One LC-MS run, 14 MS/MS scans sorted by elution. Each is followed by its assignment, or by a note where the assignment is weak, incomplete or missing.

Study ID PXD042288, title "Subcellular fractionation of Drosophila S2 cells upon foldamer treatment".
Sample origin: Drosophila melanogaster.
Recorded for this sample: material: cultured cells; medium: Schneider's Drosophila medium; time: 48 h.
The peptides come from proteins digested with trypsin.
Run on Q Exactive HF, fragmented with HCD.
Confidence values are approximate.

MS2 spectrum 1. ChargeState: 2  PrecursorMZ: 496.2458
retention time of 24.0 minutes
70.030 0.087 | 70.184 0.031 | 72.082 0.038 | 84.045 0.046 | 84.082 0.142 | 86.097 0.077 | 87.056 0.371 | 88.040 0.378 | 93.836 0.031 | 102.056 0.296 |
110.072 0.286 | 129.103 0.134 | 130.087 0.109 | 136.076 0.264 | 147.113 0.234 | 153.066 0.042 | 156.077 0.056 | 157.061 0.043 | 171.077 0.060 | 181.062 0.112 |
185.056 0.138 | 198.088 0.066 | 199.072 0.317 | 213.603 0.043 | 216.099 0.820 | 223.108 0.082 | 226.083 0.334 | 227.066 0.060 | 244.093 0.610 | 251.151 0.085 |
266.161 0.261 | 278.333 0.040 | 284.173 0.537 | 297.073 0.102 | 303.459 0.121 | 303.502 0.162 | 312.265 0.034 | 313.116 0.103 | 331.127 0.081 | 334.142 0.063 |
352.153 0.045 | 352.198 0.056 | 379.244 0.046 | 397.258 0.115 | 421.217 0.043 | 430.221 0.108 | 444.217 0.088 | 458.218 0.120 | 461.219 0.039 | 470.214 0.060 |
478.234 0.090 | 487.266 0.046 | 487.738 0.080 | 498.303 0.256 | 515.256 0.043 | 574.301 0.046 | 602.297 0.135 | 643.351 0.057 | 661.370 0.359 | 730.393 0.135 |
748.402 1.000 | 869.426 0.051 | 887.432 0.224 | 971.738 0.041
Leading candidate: NESYTLHK
Chance of being right: 99%
PTMs: none | Matched intensity: 70%
Peak annotations: 84.045 imm. E-H2O | 84.082 imm. K-NH3 | 86.097 imm. L/I | 87.056 a1 | 102.056 imm. E | 110.072 imm. H | 129.103 y1-H2O | 130.087 y1-NH3 | 136.076 imm. Y | 147.113 y1 | 216.099 a2 | 226.083 b2-H2O | 227.066 b2-NH3 | 244.093 b2 | 251.151 int(LH) | 266.161 y2-H2O | 284.173 y2 | 313.116 b3-H2O | 331.127 b3 | 334.142 int(SYT-H2O) | 352.153 int(SYT) | 352.198 int(TLH) | 379.244 y3-H2O | 397.258 y3 | 430.221 y7-H2O(2+) | 487.738 precursor-NH3(2+) | 498.303 y4 | 661.370 y5 | 730.393 y6-H2O | 748.402 y6

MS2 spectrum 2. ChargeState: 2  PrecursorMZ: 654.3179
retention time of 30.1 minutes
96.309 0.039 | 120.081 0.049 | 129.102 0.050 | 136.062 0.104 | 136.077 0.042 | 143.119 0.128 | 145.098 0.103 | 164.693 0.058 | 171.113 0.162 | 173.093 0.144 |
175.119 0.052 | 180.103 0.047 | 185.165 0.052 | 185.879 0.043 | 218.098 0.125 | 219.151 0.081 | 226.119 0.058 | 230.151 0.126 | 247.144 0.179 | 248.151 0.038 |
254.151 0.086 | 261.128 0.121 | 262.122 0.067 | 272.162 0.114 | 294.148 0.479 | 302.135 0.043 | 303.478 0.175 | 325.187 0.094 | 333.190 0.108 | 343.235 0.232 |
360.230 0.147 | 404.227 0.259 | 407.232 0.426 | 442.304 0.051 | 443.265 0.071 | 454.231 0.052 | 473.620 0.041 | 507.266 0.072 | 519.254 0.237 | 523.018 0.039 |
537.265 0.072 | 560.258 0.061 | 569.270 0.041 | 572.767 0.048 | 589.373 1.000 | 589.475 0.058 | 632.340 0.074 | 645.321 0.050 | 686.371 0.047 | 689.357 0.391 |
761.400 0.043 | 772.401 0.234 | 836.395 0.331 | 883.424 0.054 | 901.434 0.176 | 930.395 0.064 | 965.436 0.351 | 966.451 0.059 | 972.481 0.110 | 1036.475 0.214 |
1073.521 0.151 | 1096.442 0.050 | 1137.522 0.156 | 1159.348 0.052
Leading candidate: VATAEM[Oxidation]GLDAGTR
Chance of being right: 99%
PTMs: oxidation on M6 | Matched intensity: 42% | Organism: Drosophila melanogaster
Peak annotations: 143.119 a2 | 171.113 b2 | 175.119 y1 | 254.151 b3-H2O | 272.162 b3 | 302.135 int(TAE) | 325.187 b4-H2O | 333.190 y3 | 404.227 y4 | 454.231 b5-H2O | 519.254 y5 | 537.265 y11-CH4SO(2+) | 560.258 y11-H2O(2+) | 569.270 y11(2+) | 632.340 y6 | 689.357 y7 | 772.401 y8-CH4SO | 836.395 y8 | 965.436 y9 | 972.481 y10-CH4SO | 1036.475 y10 | 1073.521 y11-CH4SO | 1137.522 y11

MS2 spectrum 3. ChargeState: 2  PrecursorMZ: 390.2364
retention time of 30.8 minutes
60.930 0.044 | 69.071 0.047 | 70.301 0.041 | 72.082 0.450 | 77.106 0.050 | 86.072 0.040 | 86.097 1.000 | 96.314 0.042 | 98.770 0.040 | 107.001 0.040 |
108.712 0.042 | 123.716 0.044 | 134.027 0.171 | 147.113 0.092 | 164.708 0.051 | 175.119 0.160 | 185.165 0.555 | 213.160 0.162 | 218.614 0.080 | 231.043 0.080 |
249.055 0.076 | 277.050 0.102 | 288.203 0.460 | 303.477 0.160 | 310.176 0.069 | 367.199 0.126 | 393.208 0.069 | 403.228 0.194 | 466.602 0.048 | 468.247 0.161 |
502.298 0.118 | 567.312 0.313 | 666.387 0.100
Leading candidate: IVVTGYK
Chance of being right: 99%
PTMs: none | Matched intensity: 58%
Peak annotations: 72.082 imm. V | 86.097 imm. L/I | 147.113 y1 | 185.165 a2 | 213.160 b2 | 310.176 y2 | 367.199 y3 | 468.247 y4 | 567.312 y5 | 666.387 y6

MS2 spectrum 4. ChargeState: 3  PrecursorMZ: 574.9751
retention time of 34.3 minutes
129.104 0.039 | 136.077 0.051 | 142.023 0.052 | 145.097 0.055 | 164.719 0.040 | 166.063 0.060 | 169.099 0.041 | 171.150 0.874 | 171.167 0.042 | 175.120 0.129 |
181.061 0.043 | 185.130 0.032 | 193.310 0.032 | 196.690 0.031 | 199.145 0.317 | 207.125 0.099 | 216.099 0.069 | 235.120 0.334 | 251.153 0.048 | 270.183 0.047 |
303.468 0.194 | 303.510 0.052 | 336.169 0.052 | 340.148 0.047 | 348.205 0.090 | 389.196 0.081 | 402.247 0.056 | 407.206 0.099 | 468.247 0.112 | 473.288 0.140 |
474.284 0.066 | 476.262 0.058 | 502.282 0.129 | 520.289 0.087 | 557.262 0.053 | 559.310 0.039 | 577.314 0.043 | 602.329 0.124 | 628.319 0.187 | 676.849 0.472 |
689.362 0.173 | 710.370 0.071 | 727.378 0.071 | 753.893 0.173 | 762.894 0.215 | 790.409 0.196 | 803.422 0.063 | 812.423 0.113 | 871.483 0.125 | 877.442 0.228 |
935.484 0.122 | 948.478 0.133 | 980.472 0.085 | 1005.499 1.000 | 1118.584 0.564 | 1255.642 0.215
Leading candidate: VVATPHLGASTSEAQVR
Chance of being right: 99%
PTMs: none | Matched intensity: 78% | Organism: Drosophila melanogaster
Peak annotations: 171.150 a2 | 175.120 y1 | 199.145 b2 | 207.125 int(PH-CO) | 216.099 int(GAS) | 235.120 int(PH) | 251.153 int(HL) | 270.183 b3 | 336.169 int(TPH) | 348.205 int(PHL) | 402.247 y3 | 407.206 int(ATPH) | 473.288 y4 | 476.262 int(PHLGA) | 602.329 y5 | 628.319 y12(2+) | 676.849 y13(2+) | 689.362 y6 | 727.378 y14(2+) | 753.893 y15-H2O(2+) | 762.894 y15(2+) | 790.409 y7 | 803.422 y16-H2O(2+) | 812.423 y16(2+) | 877.442 y8 | 948.478 y9 | 1005.499 y10 | 1118.584 y11 | 1255.642 y12

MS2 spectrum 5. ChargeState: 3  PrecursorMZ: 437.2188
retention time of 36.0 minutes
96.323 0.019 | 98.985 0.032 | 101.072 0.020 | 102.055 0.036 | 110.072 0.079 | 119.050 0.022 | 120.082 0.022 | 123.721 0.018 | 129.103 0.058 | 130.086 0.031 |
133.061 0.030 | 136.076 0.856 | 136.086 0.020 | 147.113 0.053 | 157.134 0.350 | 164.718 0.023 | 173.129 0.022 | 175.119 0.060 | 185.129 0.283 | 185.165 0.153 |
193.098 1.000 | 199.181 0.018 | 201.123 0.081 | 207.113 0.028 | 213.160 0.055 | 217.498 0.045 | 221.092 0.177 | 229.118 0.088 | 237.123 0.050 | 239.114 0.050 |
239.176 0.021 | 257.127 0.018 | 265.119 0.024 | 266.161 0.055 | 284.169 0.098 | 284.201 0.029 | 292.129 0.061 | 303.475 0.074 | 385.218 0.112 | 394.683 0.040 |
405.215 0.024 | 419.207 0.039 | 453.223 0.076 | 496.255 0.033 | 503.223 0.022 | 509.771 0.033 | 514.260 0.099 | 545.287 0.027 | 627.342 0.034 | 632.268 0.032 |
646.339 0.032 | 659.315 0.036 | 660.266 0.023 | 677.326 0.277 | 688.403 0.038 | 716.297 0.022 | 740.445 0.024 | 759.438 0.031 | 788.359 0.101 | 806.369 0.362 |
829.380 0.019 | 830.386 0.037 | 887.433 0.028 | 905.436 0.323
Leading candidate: GYALVEYETHK
Chance of being right: 99%
PTMs: none | Matched intensity: 84% | Organism: Drosophila melanogaster
Peak annotations: 102.055 imm. E | 110.072 imm. H | 129.103 y1-H2O | 130.086 y1-NH3 | 136.076 imm. Y | 147.113 y1 | 157.134 int(AL-CO) | 185.129 int(AL) | 185.165 int(LV-CO) | 193.098 a2 | 201.123 int(VE-CO) | 213.160 int(LV) | 221.092 b2 | 229.118 int(VE) | 239.114 int(TH) | 266.161 y2-H2O | 284.169 y2 | 292.129 b3 | 385.218 y3 | 394.683 y6-H2O(2+) | 405.215 b4 | 453.223 y7(2+) | 496.255 y4-H2O | 509.771 y8(2+) | 514.260 y4 | 545.287 y9(2+) | 659.315 y5-H2O | 677.326 y5 | 788.359 y6-H2O | 806.369 y6 | 887.433 y7-H2O | 905.436 y7

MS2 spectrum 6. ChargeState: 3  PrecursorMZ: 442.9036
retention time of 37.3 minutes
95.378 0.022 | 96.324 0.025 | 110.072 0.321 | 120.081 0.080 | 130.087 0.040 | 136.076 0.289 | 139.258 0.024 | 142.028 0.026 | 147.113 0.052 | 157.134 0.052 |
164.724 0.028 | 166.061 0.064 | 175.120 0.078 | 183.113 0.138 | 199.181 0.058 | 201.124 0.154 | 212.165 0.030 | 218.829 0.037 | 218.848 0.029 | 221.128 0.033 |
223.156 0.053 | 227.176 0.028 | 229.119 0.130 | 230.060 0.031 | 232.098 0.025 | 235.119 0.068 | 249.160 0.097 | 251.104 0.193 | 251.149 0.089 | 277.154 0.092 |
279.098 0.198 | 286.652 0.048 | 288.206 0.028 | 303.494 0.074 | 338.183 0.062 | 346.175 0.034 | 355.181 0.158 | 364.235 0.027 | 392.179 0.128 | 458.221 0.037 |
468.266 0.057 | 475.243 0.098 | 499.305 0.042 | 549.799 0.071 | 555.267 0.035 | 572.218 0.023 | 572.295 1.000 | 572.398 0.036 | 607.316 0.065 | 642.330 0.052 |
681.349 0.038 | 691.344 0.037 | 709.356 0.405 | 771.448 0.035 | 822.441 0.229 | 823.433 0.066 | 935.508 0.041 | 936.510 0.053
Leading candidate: LDYLIHPHYR
Chance of being right: 99%
PTMs: none | Matched intensity: 76% | Organism: Drosophila melanogaster
Peak annotations: 110.072 imm. H | 136.076 imm. Y | 175.120 y1 | 199.181 int(LI-CO) | 201.124 a2 | 223.156 int(IH-CO) | 227.176 int(LI) | 229.119 b2 | 235.119 int(HP) | 249.160 int(YL-CO) | 251.104 int(DY-CO) | 251.149 int(IH) | 277.154 int(YL) | 279.098 int(DY) | 286.652 y4(2+) | 338.183 y2 | 355.181 y5(2+) | 364.235 int(LIH) | 392.179 b3 | 468.266 y7(2+) | 475.243 y3 | 549.799 y8(2+) | 555.267 y4-NH3 | 572.295 y4 | 607.316 y9(2+) | 709.356 y5 | 822.441 y6

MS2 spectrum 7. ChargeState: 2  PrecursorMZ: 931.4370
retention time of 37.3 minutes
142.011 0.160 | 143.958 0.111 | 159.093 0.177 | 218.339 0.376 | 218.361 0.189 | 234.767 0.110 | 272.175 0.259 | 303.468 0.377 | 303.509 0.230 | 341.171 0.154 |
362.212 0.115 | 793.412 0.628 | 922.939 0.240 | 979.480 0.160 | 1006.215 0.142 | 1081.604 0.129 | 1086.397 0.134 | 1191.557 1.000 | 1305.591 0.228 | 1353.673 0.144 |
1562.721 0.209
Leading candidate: WLEQNPDADPEEYKK
Chance of being right: 90%
PTMs: none | Matched intensity: 50% | Organism: Drosophila melanogaster
Peak annotations: 159.093 imm. W | 272.175 a2 | 793.412 y6 | 979.480 y8 | 1191.557 y10 | 1305.591 y11 | 1562.721 y13

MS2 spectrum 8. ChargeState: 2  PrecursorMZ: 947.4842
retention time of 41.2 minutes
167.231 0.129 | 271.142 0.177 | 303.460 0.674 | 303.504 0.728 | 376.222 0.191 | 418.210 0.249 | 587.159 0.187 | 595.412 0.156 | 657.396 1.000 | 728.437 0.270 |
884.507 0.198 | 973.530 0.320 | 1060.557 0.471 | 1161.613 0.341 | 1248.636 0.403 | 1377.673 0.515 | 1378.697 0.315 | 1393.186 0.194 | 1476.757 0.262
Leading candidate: VNGFVESTSSSAAPAIQTK
Chance of being right: 99%
PTMs: none | Matched intensity: 62% | Organism: Drosophila melanogaster
Peak annotations: 271.142 b3 | 376.222 y3 | 418.210 b4 | 657.396 y6 | 728.437 y7 | 973.530 y10 | 1060.557 y11 | 1161.613 y12 | 1248.636 y13 | 1377.673 y14 | 1476.757 y15

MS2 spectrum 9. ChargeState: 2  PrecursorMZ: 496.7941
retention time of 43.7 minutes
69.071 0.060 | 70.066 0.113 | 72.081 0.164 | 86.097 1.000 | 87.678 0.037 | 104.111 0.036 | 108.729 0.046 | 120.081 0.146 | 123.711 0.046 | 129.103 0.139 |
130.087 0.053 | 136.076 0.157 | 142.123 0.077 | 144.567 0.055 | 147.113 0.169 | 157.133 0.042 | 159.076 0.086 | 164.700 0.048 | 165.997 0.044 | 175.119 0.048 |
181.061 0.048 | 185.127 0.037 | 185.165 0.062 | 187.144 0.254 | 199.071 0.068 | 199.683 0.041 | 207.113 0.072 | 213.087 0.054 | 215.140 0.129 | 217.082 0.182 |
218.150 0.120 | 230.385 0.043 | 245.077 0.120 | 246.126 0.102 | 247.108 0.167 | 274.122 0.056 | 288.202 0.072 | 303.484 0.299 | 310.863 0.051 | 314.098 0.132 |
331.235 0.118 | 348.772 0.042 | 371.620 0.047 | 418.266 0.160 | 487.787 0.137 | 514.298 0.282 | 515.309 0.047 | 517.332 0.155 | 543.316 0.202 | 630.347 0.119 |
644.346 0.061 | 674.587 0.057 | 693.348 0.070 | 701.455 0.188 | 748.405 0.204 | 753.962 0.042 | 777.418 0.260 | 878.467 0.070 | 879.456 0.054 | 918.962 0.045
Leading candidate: QYALVSLAK
Chance of being right: 99%
PTMs: none | Matched intensity: 38% | Organism: Drosophila melanogaster
Peak annotations: 72.081 imm. V | 86.097 imm. L/I | 129.103 y1-H2O | 130.087 y1-NH3 | 136.076 imm. Y | 147.113 y1 | 218.150 y2 | 274.122 b2-H2O | 331.235 y3 | 418.266 y4 | 487.787 precursor-H2O(2+) | 517.332 y5 | 644.346 b6-H2O | 701.455 y7
Probable co-eluting peptide: ITFSPDLAK/2 at m/z 496.28, with 215.140 b2 | 543.316 y5 | 630.347 y6 | 777.418 y7 | 878.467 y8

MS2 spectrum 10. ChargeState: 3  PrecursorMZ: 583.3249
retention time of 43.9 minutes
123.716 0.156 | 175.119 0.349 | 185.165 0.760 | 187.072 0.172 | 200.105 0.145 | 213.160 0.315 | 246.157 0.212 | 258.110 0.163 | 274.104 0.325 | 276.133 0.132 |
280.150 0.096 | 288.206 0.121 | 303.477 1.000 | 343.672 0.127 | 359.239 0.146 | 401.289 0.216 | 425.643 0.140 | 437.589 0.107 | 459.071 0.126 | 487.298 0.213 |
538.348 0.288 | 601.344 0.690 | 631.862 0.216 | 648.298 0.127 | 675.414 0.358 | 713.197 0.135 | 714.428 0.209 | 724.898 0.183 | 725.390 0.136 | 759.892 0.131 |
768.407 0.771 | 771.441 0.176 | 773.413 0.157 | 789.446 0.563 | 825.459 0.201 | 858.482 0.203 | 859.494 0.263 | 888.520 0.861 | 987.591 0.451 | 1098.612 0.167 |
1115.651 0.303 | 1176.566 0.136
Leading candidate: VLSGEFQVVNHHLLR
Chance of being right: 99%
PTMs: none | Matched intensity: 57% | Organism: Drosophila melanogaster
Peak annotations: 175.119 y1 | 185.165 a2 | 187.072 int(GE) | 213.160 b2 | 274.104 int(SGE) | 276.133 int(FQ) | 288.206 y2 | 401.289 y3 | 538.348 y4 | 631.862 y10(2+) | 675.414 y5 | 724.898 y12(2+) | 759.892 y13-NH3(2+) | 768.407 y13(2+) | 789.446 y6 | 888.520 y7 | 987.591 y8 | 1098.612 y9-NH3 | 1115.651 y9

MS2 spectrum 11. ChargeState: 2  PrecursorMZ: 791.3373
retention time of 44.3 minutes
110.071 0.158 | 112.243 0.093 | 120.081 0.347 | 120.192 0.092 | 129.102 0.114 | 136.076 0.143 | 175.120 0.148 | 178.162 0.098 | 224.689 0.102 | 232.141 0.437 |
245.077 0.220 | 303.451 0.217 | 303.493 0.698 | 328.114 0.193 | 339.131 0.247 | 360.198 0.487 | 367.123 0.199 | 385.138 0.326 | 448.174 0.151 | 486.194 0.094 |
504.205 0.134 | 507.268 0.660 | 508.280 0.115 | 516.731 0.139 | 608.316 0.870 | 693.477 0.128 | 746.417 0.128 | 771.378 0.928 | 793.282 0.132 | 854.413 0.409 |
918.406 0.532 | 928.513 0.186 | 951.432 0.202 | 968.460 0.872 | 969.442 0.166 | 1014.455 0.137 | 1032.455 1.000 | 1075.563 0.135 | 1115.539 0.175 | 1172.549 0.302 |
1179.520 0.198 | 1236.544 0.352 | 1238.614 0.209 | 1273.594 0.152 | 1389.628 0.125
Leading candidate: EDTGFNM[Oxidation]YTFQGR
Chance of being right: 99%
PTMs: oxidation on M7 | Matched intensity: 69% | Organism: Drosophila melanogaster
Peak annotations: 120.081 imm. F | 136.076 imm. Y | 175.120 y1 | 232.141 y2 | 245.077 b2 | 328.114 b3-H2O | 360.198 y3 | 385.138 b4-H2O | 507.268 y4 | 516.731 y8(2+) | 608.316 y5 | 771.378 y6 | 793.282 b7-H2O | 854.413 y7-CH4SO | 918.406 y7 | 968.460 y8-CH4SO | 1014.455 y8-H2O | 1032.455 y8 | 1172.549 y10-CH4SO | 1179.520 y9 | 1236.544 y10 | 1273.594 y11-CH4SO

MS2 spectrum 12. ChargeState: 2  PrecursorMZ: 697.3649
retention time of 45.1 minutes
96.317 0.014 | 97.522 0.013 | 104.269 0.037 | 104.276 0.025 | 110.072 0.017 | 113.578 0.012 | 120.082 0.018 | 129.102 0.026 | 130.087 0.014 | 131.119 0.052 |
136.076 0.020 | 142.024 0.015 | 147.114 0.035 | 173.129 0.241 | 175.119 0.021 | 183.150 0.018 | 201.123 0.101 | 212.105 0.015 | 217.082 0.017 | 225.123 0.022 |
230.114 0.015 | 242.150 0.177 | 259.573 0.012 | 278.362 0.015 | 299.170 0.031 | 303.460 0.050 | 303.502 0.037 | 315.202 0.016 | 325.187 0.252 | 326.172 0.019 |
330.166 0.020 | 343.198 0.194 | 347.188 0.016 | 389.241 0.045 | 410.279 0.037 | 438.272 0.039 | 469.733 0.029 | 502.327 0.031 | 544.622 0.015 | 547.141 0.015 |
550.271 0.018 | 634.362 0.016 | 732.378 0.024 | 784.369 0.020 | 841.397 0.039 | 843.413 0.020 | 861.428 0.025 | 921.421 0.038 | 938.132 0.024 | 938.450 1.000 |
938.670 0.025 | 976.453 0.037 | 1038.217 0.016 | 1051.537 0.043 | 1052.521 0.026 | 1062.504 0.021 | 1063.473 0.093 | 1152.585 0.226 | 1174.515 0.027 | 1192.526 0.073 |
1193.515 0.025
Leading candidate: IQTIPGYANNFR
Chance of being right: 99%
PTMs: none | Matched intensity: 61% | Organism: Drosophila melanogaster
Peak annotations: 120.082 imm. F | 136.076 imm. Y | 175.119 y1 | 212.105 int(QT-H2O) | 225.123 b2-NH3 | 230.114 int(QT) | 242.150 b2 | 315.202 a3 | 325.187 b3-H2O | 326.172 b3-NH3 | 343.198 b3 | 438.272 b4-H2O | 469.733 y8(2+) | 550.271 y4 | 784.369 y6 | 841.397 y7 | 921.421 y8-NH3 | 938.450 y8 | 1051.537 y9 | 1152.585 y10
Probable co-eluting peptide: SLESDEDDILEK/2 at m/z 696.82, with 147.114 y1 | 201.123 b2 | 330.166 b3 | 389.241 y3 | 502.327 y4 | 732.378 y6 | 976.453 y8 | 1192.526 y10

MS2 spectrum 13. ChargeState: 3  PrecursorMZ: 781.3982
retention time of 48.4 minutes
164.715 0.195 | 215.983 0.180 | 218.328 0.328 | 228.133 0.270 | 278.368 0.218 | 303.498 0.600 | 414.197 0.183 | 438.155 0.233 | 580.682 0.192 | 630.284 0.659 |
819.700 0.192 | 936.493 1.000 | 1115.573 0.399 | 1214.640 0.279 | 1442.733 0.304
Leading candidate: LNGGEPANFLDVGGGVREDQVAK
Chance of being right: 60%
Peak annotations: 228.133 b2 | 414.197 int(DQVA) | 936.493 y18(2+) | 1115.573 y11 | 1214.640 y12 | 1442.733 y14

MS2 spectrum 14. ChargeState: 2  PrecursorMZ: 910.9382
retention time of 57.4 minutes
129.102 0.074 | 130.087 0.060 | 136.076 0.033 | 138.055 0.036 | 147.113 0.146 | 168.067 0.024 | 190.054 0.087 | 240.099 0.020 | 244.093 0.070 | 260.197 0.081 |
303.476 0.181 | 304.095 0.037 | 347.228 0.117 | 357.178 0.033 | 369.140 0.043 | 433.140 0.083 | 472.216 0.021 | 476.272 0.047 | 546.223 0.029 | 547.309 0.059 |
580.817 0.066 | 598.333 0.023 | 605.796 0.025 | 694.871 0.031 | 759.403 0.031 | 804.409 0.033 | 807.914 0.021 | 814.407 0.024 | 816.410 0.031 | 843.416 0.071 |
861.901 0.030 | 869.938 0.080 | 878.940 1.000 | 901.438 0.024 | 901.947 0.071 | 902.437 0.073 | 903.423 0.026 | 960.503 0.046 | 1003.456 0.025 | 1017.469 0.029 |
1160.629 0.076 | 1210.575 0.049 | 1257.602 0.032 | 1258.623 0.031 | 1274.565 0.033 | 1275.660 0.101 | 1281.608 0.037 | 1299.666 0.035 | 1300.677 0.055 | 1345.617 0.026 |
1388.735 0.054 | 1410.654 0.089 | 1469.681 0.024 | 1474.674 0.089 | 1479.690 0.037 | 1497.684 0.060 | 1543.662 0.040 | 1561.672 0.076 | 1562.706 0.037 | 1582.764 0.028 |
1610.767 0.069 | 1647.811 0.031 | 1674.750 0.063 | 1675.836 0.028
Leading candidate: [Acetyl]-M[Oxidation]NELDSLRQEAESLK
Chance of being right: 99%
PTMs: acetylation on the N-terminus and oxidation on M1 | Matched intensity: 74% | Organism: Drosophila melanogaster
Peak annotations: 129.102 y1-H2O | 130.087 y1-NH3 | 147.113 y1 | 190.054 b1 | 240.099 b2-CH4SO | 244.093 int(NE) | 260.197 y2 | 304.095 b2 | 347.228 y3 | 357.178 int(NEL) | 369.140 b3-CH4SO | 433.140 b3 | 476.272 y4 | 546.223 b4 | 547.309 y5 | 580.817 y10(2+) | 694.871 y12(2+) | 759.403 y13(2+) | 804.409 y7 | 807.914 y14-NH3(2+) | 816.410 y14(2+) | 878.940 precursor-CH4SO(2+) | 902.437 precursor-NH3(2+) | 960.503 y8 | 1017.469 b8 | 1160.629 y10 | 1210.575 b10-CH4SO | 1258.623 y11-NH3 | 1274.565 b10 | 1275.660 y11 | 1281.608 b11-CH4SO | 1345.617 b11 | 1388.735 y12 | 1410.654 b12-CH4SO | 1497.684 b13-CH4SO | 1543.662 b13-H2O | 1561.672 b13 | 1610.767 b14-CH4SO | 1674.750 b14